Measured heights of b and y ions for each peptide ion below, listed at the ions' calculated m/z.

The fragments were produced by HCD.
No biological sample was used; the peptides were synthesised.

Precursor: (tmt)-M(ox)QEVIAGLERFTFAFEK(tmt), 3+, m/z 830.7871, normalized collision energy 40
376.276 1.00 (y1)
377.206 0.08 (b1)
505.318 0.37 (y2)
634.307 0.10 (b3)
637.858 0.29 (y8^2)
652.387 0.54 (y3)
702.380 0.04 (y9^2)
723.424 0.51 (y4)
733.375 0.16 (b4)
758.922 0.04 (y10^2)
787.432 0.13 (y11^2)
822.951 0.24 (y12^2)
846.459 0.14 (b5)
870.492 0.40 (y5)
879.493 0.20 (y13^2)
917.496 0.09 (b6)
929.027 0.24 (y14^2)
971.540 0.38 (y6)
974.518 0.13 (b7)
993.549 0.22 (y15^2)
1057.578 0.33 (y16^2)
1087.602 0.05 (b8)
1118.608 0.41 (y7)
1573.858 0.05 (y11)
1757.979 0.05 (y13)

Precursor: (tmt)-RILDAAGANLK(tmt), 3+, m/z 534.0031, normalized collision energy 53
193.639 0.29 (b1^2)
250.181 0.06 (b2^2)
306.723 0.08 (b3^2)
364.237 1.00 (b4^2)
376.276 0.61 (y1)
386.271 0.21 (b1)
399.755 0.12 (b5^2)
435.274 0.08 (b6^2)
463.785 0.11 (b7^2)
489.360 0.16 (y2)
499.355 0.06 (b2)
603.403 0.06 (y3)
612.439 0.08 (b3)
674.440 0.01 (y4)
727.466 0.30 (b4)
731.461 0.03 (y5)
798.503 0.05 (b5)
869.541 0.02 (b6)
926.562 0.05 (b7)
997.599 0.01 (b8)

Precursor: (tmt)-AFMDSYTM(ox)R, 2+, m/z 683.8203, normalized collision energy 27
175.119 0.28 (y1)
301.207 0.21 (b1)
448.276 0.10 (b2)
579.316 0.06 (b3)
673.297 0.53 (y5)
694.343 1.00 (b4)
781.375 0.09 (b5)
788.324 0.03 (y6)
919.365 0.03 (y7)
944.439 0.12 (b6)
1045.486 0.11 (b7)
1066.433 0.06 (y8)
1192.522 0.04 (b8)

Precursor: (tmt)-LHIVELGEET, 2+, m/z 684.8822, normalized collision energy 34
120.066 0.11 (y1)
249.108 0.08 (y2)
343.254 0.41 (b1)
411.258 1.00 (b5^2)
467.800 0.16 (b6^2)
480.313 0.72 (b2)
496.311 0.30 (b7^2)
548.256 0.02 (y5)
560.832 0.12 (b8^2)
593.397 0.53 (b3)
625.353 0.04 (b9^2)
692.466 0.36 (b4)
821.508 0.44 (b5)
934.592 0.11 (b6)
991.614 0.08 (b7)
1120.656 0.07 (b8)

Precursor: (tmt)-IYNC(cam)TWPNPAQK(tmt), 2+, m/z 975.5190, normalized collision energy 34
343.254 0.51 (b1)
376.276 0.48 (y1)
442.264 0.02 (y6^2)
504.334 0.28 (y2)
506.318 0.23 (b2)
535.303 0.02 (y7^2)
575.371 0.06 (y3)
620.361 0.18 (b3)
672.424 0.79 (y4)
780.391 0.17 (b4)
786.467 0.10 (y5)
881.439 0.41 (b5)
883.520 1.00 (y6)
1067.518 0.35 (b6)
1069.599 0.14 (y7)
1170.647 0.05 (y8)
1278.614 0.13 (b8)
1330.677 0.03 (y9)
1444.720 0.03 (y10)
1446.704 0.02 (b10)
1574.762 0.02 (b11)
1607.784 0.03 (y11)

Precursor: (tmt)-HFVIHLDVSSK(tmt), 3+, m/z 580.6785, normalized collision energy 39
257.652 0.06 (b2^2)
307.187 0.15 (b3^2)
363.729 0.05 (b4^2)
367.229 0.28 (b1)
376.276 0.24 (y1)
432.258 0.35 (b5^2)
463.308 0.29 (y2)
488.800 0.05 (b6^2)
507.793 0.05 (y7^2)
514.298 0.47 (b2)
546.314 0.57 (b7^2)
550.340 0.65 (y3)
595.848 0.02 (b8^2)
613.366 1.00 (b3)
649.408 0.41 (y4)
687.403 0.01 (y10^2)
726.450 0.94 (b4)
764.435 0.85 (y5)
863.509 0.05 (b5)
877.519 0.25 (y6)
1014.578 0.05 (y7)
1091.620 0.01 (b7)
1127.662 0.02 (y8)

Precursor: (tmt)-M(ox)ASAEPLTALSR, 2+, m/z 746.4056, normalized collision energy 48
175.119 1.00 (y1)
262.151 0.24 (y2)
375.235 0.12 (y3)
377.206 0.11 (b1)
446.272 0.27 (y4)
448.243 0.05 (b2)
535.275 0.06 (b3)
547.320 0.14 (y5)
606.312 0.12 (b4)
660.404 0.03 (y6)
735.354 0.25 (b5)
757.457 0.73 (y7)
886.499 0.05 (y8)
957.536 0.16 (y9)
1044.568 0.08 (y10)
1115.605 0.16 (y11)

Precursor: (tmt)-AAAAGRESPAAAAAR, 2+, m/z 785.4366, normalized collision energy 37
175.119 1.00 (y1)
246.156 0.08 (y2)
301.207 0.29 (b1)
317.193 0.09 (y3)
372.244 0.26 (b2)
388.230 0.07 (y4)
443.282 0.30 (b3)
514.319 0.17 (b4)
530.305 0.05 (y6)
556.307 0.06 (b10^2)
564.299 0.06 (y12^2)
591.825 0.13 (b11^2)
599.818 0.06 (y13^2)
627.357 0.58 (y7)
635.337 0.10 (y14^2)
662.862 0.41 (b13^2)
698.381 0.52 (b14^2)
714.389 0.37 (y8)
727.441 0.12 (b6)
843.432 0.18 (y9)
856.484 0.13 (b7)
1056.554 0.06 (y11)
1111.606 0.07 (b10)
1253.680 0.16 (b12)
1324.717 0.10 (b13)
1395.754 0.60 (b14)

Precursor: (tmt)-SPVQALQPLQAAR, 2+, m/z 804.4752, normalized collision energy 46
175.119 0.76 (y1)
246.156 0.13 (y2)
317.202 1.00 (b1)
392.227 0.02 (y7^2)
414.255 0.08 (b2)
445.252 0.11 (y4)
513.323 0.50 (b3)
558.336 0.04 (y5)
641.382 0.70 (b4)
655.389 0.36 (y6)
712.419 0.56 (b5)
783.447 0.08 (y7)
825.503 0.15 (b6)
896.531 0.08 (y8)
953.562 0.07 (b7)
967.568 0.09 (y9)
1095.627 0.06 (y10)
1194.695 0.03 (y11)
1291.757 0.07 (b10)

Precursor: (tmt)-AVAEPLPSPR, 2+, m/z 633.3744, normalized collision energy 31
175.119 0.10 (y1)
272.172 0.09 (y2)
301.207 0.25 (b1)
400.276 0.19 (b2)
456.257 0.09 (y4)
471.313 0.19 (b3)
569.341 0.02 (y5)
600.355 0.88 (b4)
666.393 1.00 (y6)
697.408 0.12 (b5)
795.436 0.10 (y7)
810.492 0.57 (b6)
866.473 0.33 (y8)
965.541 0.34 (y9)
994.577 0.17 (b8)

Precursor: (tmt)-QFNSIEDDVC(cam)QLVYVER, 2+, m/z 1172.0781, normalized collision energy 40
175.119 0.65 (y1)
304.162 0.09 (y2)
358.229 1.00 (b1)
403.230 0.05 (y3)
505.297 0.40 (b2)
566.293 0.24 (y4)
619.340 0.43 (b3)
665.362 0.10 (y5)
706.372 0.40 (b4)
778.446 0.09 (y6)
819.456 0.26 (b5)
906.504 0.09 (y7)
948.499 0.13 (b6)
1063.526 0.14 (b7)
1066.535 0.06 (y8)
1165.603 0.28 (y9)
1178.553 0.38 (b8)
1277.621 0.10 (b9)
1280.630 0.17 (y10)

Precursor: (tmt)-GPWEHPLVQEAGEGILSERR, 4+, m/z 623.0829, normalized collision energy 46
166.114 0.09 (y2^2)
175.119 0.55 (y1)
274.151 0.02 (y4^2)
287.192 0.32 (b1)
330.693 0.03 (y5^2)
331.220 0.14 (y2)
384.244 0.08 (b2)
415.746 0.17 (y7^2)
418.716 0.40 (b5^2)
467.243 0.06 (b6^2)
480.267 0.02 (y8^2)
508.778 0.05 (y9^2)
523.785 0.10 (b7^2)
544.296 0.16 (y10^2)
547.295 0.07 (y4)
570.324 0.48 (b3)
573.319 0.06 (b8^2)
608.818 0.07 (y11^2)
637.348 0.04 (b9^2)
660.379 0.04 (y5)
672.847 0.09 (y12^2)
699.366 1.00 (b4)
701.869 0.03 (b10^2)
722.381 0.14 (y13^2)
778.923 0.07 (y14^2)
827.450 0.07 (y15^2)
830.484 0.03 (y7)
836.425 0.19 (b5)
1087.585 0.02 (y10)

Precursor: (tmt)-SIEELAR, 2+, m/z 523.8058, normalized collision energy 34
175.119 0.68 (y1)
246.156 0.03 (y2)
317.202 0.10 (b1)
359.240 0.36 (y3)
430.286 0.11 (b2)
488.283 0.22 (y4)
559.329 0.37 (b3)
617.325 0.09 (y5)
688.371 1.00 (b4)
730.409 0.13 (y6)
801.456 0.58 (b5)
872.493 0.42 (b6)

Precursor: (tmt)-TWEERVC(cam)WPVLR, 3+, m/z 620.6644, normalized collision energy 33
175.119 0.33 (y1)
466.245 0.07 (b5^2)
484.324 0.13 (y4)
543.305 0.13 (y8^2)
595.795 0.07 (b7^2)
607.827 1.00 (y9^2)
646.340 0.40 (b3)
670.404 0.07 (y5)
688.835 0.20 (b8^2)
765.388 0.07 (y11^2)
786.895 0.33 (b10^2)
830.434 0.07 (y6)
843.437 0.27 (b11^2)